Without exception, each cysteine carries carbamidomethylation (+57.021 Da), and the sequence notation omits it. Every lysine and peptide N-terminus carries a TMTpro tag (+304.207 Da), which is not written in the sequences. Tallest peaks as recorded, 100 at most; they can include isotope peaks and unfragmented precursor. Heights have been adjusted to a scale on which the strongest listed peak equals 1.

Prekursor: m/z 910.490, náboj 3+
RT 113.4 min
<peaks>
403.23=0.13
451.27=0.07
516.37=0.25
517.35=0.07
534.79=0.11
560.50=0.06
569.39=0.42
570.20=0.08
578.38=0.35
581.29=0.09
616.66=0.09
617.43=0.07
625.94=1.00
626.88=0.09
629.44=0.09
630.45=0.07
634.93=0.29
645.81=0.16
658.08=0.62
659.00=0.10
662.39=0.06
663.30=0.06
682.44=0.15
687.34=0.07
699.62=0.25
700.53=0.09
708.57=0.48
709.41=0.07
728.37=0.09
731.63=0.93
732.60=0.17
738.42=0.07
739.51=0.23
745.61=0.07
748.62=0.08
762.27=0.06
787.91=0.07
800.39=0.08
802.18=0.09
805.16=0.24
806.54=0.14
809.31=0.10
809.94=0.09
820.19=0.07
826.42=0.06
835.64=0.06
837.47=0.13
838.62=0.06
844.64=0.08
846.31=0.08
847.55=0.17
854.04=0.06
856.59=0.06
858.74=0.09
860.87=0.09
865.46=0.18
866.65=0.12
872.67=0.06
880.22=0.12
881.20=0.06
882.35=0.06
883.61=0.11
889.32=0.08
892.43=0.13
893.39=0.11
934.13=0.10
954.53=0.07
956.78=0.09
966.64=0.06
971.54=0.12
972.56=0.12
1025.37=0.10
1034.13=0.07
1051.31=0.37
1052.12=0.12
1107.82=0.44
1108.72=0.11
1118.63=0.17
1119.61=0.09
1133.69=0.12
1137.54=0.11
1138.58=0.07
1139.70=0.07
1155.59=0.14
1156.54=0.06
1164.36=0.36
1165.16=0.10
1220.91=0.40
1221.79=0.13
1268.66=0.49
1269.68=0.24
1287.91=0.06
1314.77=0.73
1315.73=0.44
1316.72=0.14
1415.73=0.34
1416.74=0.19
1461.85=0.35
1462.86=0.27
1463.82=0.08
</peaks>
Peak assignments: 731.63 is y12²⁺; 1314.77 is y11; 658.08 is y11²⁺; 1268.66 is b9; 708.57 is b10²⁺; 1107.82 is b17²⁺; 1315.73 is y11 13C; 1220.91 is b19²⁺; 1051.31 is b16²⁺; 1164.36 is b18²⁺; 1461.85 is y12; 578.38 is b8²⁺; 1415.73 is b10; 1462.86 is y12 13C; 699.62 is b10-H2O²⁺; 516.37 is y4; 1269.68 is b9 13C; 739.51 is b4; 1416.74 is b10 13C; 1118.63 is y9; 682.44 is b3; 1155.59 is b8; 806.54 is b12²⁺; 403.23 is y3; 971.54 is y8; 1137.54 is b8-H2O; 1119.61 is y9 13C; 629.44 is y5; 581.29 is b2; 517.35 is y4 13C; 787.91 is y13²⁺; 1156.54 is b8 13C; 826.42 is b5; 856.59 is y7
Best match: EFTGSQNSIFPVFDNLLLLDR - firm, 99%
Molecular formula: C119[13C]7H194N28[15N]2O37
Backbone bonds with an ion: 14 of 20
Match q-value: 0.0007
Protein: Vacuolar protein sorting-associated protein 33A (VPS33A, Q96AX1)
Measured neutral mass: 2728.448 Da
Order taken from the database: E1-F2, Q6-S8, P11-V12, N15-L16, D20-R21

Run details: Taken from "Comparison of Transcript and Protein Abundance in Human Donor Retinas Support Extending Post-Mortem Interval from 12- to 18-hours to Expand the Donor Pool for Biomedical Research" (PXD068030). The sample originates from Homo sapiens. Recorded for this sample: material: retina (macular punch inferior to fovea); mixed in multiplex: post-mortem interval 12 h and 18 h, 7 donors; fraction: high pH fraction 32% acetonitrile. The protein sample was treated with trypsin for digestion. Fragmentation: CID; instrument: Orbitrap Eclipse. Expect fragment mass errors of up to 0.5 m/z.